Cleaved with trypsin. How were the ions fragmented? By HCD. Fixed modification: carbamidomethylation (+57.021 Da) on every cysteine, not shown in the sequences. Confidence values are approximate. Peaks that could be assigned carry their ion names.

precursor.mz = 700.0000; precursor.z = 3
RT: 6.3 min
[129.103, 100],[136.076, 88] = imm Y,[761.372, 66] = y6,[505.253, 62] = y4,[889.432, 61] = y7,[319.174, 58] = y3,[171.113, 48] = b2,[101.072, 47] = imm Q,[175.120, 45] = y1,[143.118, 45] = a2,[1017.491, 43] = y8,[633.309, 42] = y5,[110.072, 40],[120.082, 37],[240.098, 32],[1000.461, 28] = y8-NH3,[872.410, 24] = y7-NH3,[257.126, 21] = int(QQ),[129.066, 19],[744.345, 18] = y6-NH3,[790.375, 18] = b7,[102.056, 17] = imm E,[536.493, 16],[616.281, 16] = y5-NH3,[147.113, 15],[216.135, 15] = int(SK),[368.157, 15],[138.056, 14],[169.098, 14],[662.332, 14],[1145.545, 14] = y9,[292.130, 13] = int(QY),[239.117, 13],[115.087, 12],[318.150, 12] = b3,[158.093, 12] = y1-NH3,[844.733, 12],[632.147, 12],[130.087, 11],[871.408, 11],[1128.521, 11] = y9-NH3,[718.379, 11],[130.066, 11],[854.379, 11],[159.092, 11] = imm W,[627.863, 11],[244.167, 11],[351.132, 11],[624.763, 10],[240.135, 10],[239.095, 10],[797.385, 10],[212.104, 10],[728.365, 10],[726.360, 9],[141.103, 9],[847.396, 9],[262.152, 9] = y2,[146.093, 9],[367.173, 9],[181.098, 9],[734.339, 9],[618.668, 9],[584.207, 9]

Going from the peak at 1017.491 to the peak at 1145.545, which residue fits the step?
Gap of 128.054 observed, consistent with residue mass 128.059 for glutamine (Q).

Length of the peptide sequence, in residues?
Length: 17 residues.

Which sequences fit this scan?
{"VAM[Oxidation]SKEQYQQQQQWGSR": "very high, 99%"}

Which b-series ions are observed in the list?
b2, b3 and b7.

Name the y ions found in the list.
y1, y2, y3, y4, y5, y6, y7, y8 and y9.